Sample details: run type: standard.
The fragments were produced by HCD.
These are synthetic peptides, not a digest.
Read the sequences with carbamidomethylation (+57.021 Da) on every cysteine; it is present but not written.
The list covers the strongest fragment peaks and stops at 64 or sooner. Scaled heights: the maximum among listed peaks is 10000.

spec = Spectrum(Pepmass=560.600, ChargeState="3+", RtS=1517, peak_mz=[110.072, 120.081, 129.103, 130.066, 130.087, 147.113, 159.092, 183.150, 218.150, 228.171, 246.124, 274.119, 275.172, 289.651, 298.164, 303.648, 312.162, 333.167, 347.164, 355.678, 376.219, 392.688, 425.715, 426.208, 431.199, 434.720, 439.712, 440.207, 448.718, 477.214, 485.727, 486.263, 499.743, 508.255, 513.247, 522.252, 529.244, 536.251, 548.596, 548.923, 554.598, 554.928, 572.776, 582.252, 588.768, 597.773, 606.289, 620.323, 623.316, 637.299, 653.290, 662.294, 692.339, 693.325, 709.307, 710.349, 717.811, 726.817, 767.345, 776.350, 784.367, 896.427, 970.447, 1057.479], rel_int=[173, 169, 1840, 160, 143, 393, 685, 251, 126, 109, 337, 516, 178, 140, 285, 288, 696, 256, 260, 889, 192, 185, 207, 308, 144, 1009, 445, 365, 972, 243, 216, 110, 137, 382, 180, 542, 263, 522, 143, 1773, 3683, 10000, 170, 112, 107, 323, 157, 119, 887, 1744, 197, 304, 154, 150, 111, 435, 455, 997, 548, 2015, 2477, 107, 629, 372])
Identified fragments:
| m/z | ion |
|---|---|
| 147.113 | y1 +K |
| 218.150 | y2 +A |
| 275.172 | y3 +G |
| 376.219 | y4 +T |
| 536.251 | y5 +C |
| 637.299 | y6 +T |
| 784.367 | y7 +F |
| 392.688 | y7^2 |
| 970.447 | y8 +W |
| 485.727 | y8^2 |
| 1057.479 | y9 +S |
| 529.244 | y9^2 |
| 597.773 | y10^2 +H |
| 662.294 | y11^2 +E |
| 726.817 | y12^2 +E |
| 776.350 | y13^2 +V |
| 228.171 | b2 +KV |
| 623.316 | b5 +EEH |
| 312.162 | b5^2 |
| 710.349 | b6 +S |
| 355.678 | b6^2 |
| 896.427 | b7 +W |
| 448.718 | b7^2 |
| 522.252 | b8^2 +F |
| 572.776 | b9^2 +T |
| 767.345 | b13^2 |
| 129.103 | y1-H2O |
| 130.087 | y1-NH3 |
| 477.214 | y8-NH3^2 |
| 588.768 | y10-H2O^2 |
| 653.290 | y11-H2O^2 |
| 717.811 | y12-H2O^2 |
| 606.289 | b5-NH3 |
| 303.648 | b5-NH3^2 |
| 692.339 | b6-H2O |
| 693.325 | b6-NH3 |
| 347.164 | b6-NH3^2 |
| 439.712 | b7-H2O^2 |
| 440.207 | b7-NH3^2 |
| 513.247 | b8-H2O^2 |
| 554.598 | parent-H2O^3 |
| 554.928 | parent-NH3^3 |
| 246.124 | int SW-CO |
| 274.119 | int SW |
| 110.072 | imm(H) |
| 120.081 | imm(F) |
| 159.092 | imm(W) |
Call: KVEEHSWFTCTGAK
Posterior probability: 0.99
Also possible: -
Modified residues: only the fixed ones; Monoisotopic mass: 1678.7773 Da; Explained intensity: 87%; Neutral mass: 1678.778 Da; Residues whose order the peaks leave open: none